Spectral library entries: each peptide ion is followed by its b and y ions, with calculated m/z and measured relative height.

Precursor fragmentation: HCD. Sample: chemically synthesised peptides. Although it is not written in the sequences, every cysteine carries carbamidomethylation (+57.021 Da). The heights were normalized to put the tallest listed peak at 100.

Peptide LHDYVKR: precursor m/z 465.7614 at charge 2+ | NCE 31
175.119 25 y(1)
251.150 37 b(2)
409.219 100 y(6)(2+)
565.346 22 y(4)
680.373 78 y(5)
817.432 9 y(6)

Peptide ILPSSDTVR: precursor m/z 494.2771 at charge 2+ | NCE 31
175.119 3 y(1)
227.175 12 b(2)
274.187 1 y(2)
375.235 7 y(3)
381.193 89 y(7)(2+)
437.735 2 y(8)(2+)
490.262 2 y(4)
577.294 22 y(5)
664.326 45 y(6)
761.379 100 y(7)
874.463 1 y(8)

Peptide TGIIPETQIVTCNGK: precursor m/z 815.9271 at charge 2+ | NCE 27
147.113 2 y(1)
159.076 1 b(2)
272.160 63 b(3)
318.177 1 y(3)
385.245 13 b(4)
478.208 3 y(4)
579.255 7 y(5)
623.808 50 y(11)(2+)
678.324 7 y(6)
680.350 17 y(12)(2+)
791.408 4 y(7)
840.446 1 b(8)
919.467 3 y(8)
953.530 2 b(9)
1020.514 6 y(9)
1149.557 3 y(10)
1246.610 100 y(11)
1359.694 3 y(12)